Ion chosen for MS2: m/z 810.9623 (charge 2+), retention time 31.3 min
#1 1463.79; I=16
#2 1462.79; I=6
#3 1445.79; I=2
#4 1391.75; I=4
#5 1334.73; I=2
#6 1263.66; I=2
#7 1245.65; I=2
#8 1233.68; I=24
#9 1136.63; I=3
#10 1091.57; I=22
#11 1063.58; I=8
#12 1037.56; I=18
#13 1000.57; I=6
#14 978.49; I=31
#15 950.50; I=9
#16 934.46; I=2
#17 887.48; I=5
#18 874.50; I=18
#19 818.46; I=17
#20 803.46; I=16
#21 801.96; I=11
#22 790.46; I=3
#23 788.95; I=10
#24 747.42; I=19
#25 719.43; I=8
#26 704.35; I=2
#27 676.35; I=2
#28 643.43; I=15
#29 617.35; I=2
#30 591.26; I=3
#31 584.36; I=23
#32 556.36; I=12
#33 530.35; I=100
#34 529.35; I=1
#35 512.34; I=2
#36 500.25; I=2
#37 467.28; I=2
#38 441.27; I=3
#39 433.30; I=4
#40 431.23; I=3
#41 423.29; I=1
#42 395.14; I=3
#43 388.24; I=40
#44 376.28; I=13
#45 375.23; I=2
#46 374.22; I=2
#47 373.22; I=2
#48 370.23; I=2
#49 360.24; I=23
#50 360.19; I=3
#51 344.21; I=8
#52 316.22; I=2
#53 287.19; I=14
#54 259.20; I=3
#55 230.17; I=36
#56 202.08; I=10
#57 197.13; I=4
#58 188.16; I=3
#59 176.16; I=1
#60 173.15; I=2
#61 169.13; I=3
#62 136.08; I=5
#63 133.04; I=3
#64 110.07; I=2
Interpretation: (+229.16)-GTPVYAC(+57.02)LPGK(+229.16) (almost certain)
Modifications: a TMT 6/10/11-plex tag on the N-terminus, carbamidomethylation on C7 and a TMT 6/10/11-plex tag on K11
Elemental formula: C68[13C]8H123N15[15N]2O19S
Intensity explained: 85%
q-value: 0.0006
Precursor neutral mass: 1619.910 Da
Residues whose order the peaks leave open: none
Peaks accounted for: 133.04 immonium C(cam), 136.08 immonium Y, 169.13 int(PV-CO), 197.13 int(PV), 230.17 intact tag, 259.20 a1, 287.19 b1, 360.24 a2, 370.23 b2-H2O, 376.28 y1, 388.24 b2, 395.14 int(YAC(+57.02)), 431.23 int(PVYA), 433.30 y2, 467.28 b3-H2O, 512.34 y3-H2O, 530.35 y3, 556.36 a4, 584.36 b4, 591.26 int(PVYAC(+57.02)), 617.35 y9^2, 643.43 y4, 704.35 int(PVYAC(+57.02)L), 719.43 a5, 747.42 b5, 790.46 a6, 801.96 prec-H2O^2, 803.46 y5, 818.46 b6, 874.50 y6, 950.50 a7, 978.49 b7, 1037.56 y7, 1063.58 a8, 1091.57 b8, 1136.63 y8, 1233.68 y9, 1245.65 b10, 1334.73 y10

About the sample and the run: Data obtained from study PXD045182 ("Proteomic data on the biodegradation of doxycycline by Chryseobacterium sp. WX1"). The sample derives from Chryseobacterium sp. P567. Sample details: strain: WX1; material: cells; time: 24 h; medium: doxycycline degradation medium. The digest was prepared with trypsin. Fragmentation by HCD; spectra measured on Orbitrap Exploris 480.